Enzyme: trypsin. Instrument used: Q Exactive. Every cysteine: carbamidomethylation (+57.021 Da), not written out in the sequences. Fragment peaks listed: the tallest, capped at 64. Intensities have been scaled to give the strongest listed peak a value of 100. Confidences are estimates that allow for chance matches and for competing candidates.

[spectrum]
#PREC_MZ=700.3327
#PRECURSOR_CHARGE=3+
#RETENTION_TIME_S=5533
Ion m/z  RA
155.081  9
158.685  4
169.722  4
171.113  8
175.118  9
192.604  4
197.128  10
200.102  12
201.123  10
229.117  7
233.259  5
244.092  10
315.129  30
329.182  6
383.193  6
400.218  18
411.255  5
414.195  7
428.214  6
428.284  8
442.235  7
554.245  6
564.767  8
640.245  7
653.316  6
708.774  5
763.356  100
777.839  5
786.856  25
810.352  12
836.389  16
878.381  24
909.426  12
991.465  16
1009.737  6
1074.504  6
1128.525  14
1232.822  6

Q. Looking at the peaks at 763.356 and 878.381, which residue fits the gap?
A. Gap of 115.025 observed, consistent with residue mass 115.027 for aspartate (D).

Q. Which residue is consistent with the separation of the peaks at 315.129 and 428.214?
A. Gap: 113.085 | Match: leucine or isoleucine (L/I) | Residue mass: 113.084

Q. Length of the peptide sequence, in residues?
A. It has 19 residues.

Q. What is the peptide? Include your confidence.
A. AGADIVGINCHLDPMTCVR
Match confidence: secure
Runners-up: -

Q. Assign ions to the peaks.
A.
175.118	y1 +R
763.356	y6
878.381	y7 +D
991.465	y8 +L
1128.525	y9 +H
564.767	y9++
786.856	y13++
836.389	y14++ +V
200.102	b3 +AGA
315.129	b4 +D
428.214	b5 +I
400.218	a5
171.113	int. GI
201.123	int. DI-CO
229.117	int. DI
244.092	int. GAD

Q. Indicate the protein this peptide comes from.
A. Betaine--homocysteine S-methyltransferase 1-like (LOC115582329, A0A671UW19), residues 227 to 245; the same sequence is also encoded elsewhere (other genes: 1).

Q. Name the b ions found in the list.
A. b3, b4 and b5.

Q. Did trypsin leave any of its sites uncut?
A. No missed cleavages.